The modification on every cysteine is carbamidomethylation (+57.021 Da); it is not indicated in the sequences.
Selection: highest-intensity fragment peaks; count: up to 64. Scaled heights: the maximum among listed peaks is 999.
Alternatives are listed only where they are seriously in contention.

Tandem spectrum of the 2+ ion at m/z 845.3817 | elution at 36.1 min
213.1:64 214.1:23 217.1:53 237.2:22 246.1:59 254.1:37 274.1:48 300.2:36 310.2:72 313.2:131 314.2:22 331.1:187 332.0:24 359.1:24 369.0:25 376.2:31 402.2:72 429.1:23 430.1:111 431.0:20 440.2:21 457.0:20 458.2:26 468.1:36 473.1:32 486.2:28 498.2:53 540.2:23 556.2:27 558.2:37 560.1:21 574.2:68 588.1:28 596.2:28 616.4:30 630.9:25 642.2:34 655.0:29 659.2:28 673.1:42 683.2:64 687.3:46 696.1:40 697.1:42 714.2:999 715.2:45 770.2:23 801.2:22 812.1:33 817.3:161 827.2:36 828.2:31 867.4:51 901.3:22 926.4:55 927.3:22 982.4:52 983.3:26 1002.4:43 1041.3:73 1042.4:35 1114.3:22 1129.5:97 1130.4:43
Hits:
* DTNVMFDGHVTYYK, 0.99
Modified residues: none | Chemical formula: C76H108N18O24S | Calculated monoisotopic mass: 1688.7505 Da | Matched intensity: 26% | Bonds covered: 8 of 13 | Protein match: Putative lipoprotein YvcA (yvcA, O06965) | Position in protein: 115-128 | Order taken from the database: D1-T2, G8-V10, T11-Y12, Y13-K14
Ions assigned: [(217.1, "b2"), (310.2, "y2"), (313.2, "b3-18"), (331.1, "b3"), (402.2, "a4"), (430.1, "b4"), (431.0, "b4+i"), (574.2, "y4"), (867.4, "y7"), (982.4, "y8"), (983.3, "y8+i"), (1129.5, "y9"), (1130.4, "y9+i")]

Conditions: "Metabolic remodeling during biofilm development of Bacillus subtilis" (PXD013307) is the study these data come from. The sample originates from Bacillus subtilis subsp. subtilis NCIB 3610 = ATCC 6051 = DSM 10. Conditions of this sample: strain: NCIB 3610; material: pellicle biofilm cells; time: 32 h. The sample was digested using trypsin. The experiment used HCD for fragmentation. Fragment masses are of low resolution, good to about 0.5 m/z.